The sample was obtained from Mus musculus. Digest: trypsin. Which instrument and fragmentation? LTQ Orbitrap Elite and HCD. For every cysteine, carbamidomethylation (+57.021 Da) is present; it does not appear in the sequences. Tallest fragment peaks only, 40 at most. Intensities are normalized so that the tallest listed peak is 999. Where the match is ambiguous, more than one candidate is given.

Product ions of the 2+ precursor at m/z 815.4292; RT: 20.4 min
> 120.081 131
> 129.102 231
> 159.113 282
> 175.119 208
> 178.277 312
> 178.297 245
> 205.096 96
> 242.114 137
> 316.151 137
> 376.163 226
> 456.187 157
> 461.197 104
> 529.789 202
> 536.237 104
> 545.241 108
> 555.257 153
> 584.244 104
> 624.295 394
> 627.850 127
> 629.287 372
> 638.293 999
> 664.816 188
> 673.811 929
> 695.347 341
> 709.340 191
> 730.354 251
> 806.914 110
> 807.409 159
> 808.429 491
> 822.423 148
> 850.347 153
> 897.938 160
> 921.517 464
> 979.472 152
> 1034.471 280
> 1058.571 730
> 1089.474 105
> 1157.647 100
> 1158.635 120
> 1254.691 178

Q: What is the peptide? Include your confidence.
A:
  FGGNPVHLISNVYGR: almost certain

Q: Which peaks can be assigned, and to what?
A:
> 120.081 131 imm. F
> 129.102 231 ?
> 159.113 282 ?
> 175.119 208 y1
> 178.277 312 ?
> 178.297 245 ?
> 205.096 96 b2
> 242.114 137 ?
> 316.151 137 ?
> 376.163 226 b4
> 456.187 157 b5-NH3
> 461.197 104 ?
> 529.789 202 y9^2+
> 536.237 104 ?
> 545.241 108 ?
> 555.257 153 b6-NH3
> 584.244 104 ?
> 624.295 394 ?
> 627.850 127 y11^2+
> 629.287 372 ?
> 638.293 999 ?
> 664.816 188 ?
> 673.811 929 ?
> 695.347 341 y6
> 709.340 191 b7
> 730.354 251 ?
> 806.914 110 parent-NH3^2+
> 807.409 159 parent-NH3^2+ M+1
> 808.429 491 y7
> 822.423 148 b8
> 850.347 153 ?
> 897.938 160 ?
> 921.517 464 y8
> 979.472 152 ?
> 1034.471 280 ?
> 1058.571 730 y9
> 1089.474 105 ?
> 1157.647 100 y10
> 1158.635 120 ?
> 1254.691 178 y11

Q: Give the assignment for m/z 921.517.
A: The annotation at m/z 921.517 is y8, which stands for the last 8 residues (LISNVYGR), charge 1+.

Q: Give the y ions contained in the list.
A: y1, y6, y7, y8, y9, y10 and y11.

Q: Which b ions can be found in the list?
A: b2, b4, b7 and b8.